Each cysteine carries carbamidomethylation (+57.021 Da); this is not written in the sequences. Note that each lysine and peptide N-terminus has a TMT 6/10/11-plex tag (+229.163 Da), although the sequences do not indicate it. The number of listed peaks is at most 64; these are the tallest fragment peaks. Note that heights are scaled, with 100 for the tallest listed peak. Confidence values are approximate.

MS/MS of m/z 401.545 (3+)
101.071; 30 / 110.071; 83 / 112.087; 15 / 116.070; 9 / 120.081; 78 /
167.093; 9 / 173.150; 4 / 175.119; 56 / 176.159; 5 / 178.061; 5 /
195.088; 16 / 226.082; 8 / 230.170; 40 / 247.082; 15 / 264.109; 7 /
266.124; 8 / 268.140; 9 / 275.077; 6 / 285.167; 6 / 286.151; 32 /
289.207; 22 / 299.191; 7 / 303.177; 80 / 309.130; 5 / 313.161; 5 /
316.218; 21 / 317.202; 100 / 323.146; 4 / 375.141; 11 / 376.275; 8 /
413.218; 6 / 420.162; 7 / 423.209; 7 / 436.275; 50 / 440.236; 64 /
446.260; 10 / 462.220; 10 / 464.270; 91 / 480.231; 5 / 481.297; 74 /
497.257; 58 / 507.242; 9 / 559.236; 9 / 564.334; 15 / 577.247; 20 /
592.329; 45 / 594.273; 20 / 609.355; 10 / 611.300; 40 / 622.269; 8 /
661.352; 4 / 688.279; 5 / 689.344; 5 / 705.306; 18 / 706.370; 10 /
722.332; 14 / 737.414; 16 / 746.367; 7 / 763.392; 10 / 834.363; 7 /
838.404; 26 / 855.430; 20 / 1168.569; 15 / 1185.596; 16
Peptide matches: {"SFQNGHQR": "99%"}
Monoisotopic mass: 1201.6155 Da | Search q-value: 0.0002 | Source protein: Xanthine phosphoribosyltransferase (xpt, Q99WJ1) | Location: 157-164 | Taxon: Staphylococcus aureus
Peak assignments: immonium Q at 101.071 | immonium H at 110.071 | immonium R-NH3 at 112.087 | immonium F at 120.081 | int GH-CO at 167.093 | y1 at 175.119 | int GH at 195.088 | tag ion at 230.170 | int HQ at 266.124 | y2-H2O at 285.167 | y2-NH3 at 286.151 | a1 at 289.207 | y2 at 303.177 | int NGH at 309.130 | b1 at 317.202 | int GHQ at 323.146 | y3-NH3 at 423.209 | a2 at 436.275 | y3 at 440.236 | b2-H2O at 446.260 | b2 at 464.270 | y4-NH3 at 480.231 | y4 at 497.257 | a3 at 564.334 | b3 at 592.329 | y5-NH3 at 594.273 | y5 at 611.300 | b4-NH3 at 689.344 | b4 at 706.370 | y6-NH3 at 722.332 | b5-NH3 at 746.367 | b5 at 763.392

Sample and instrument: The sample was prepared from Staphylococcus aureus. Recorded for this sample: tmt mix: ticagrelor doses and temperatures (2D thermal proteome profiling). Enzyme: trypsin. Acquired on Q Exactive.